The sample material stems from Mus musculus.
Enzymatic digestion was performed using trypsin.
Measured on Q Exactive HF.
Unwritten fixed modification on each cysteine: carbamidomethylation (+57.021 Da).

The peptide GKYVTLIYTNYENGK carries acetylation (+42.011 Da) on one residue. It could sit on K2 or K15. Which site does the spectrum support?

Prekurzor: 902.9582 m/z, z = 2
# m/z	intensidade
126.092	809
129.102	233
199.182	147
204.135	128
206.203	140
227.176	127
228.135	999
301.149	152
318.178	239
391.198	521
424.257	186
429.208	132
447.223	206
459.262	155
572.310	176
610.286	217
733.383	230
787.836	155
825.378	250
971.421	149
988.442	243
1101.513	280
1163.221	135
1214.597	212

The modification sits at K2, so the peptide is GK[+42.0106]YVTLIYTNYENGK. Agreement with b2+ at 228.135, b3+ at 391.198 and y9+ at 1101.513 is found for K2 but not for K15.

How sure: 0.98
Peak annotations:
mz,ion
126.092,immonium K(ac)-NH3
129.102,y1-H2O+
199.182,int LI-CO
204.135,y2+
227.176,int LI
228.135,b2+
301.149,y3-NH3+
318.178,y3+
391.198,b3+
429.208,y4-H2O+
447.223,y4+
610.286,y5+
825.378,y7+
971.421,y8-NH3+
988.442,y8+
1101.513,y9+
1214.597,y10+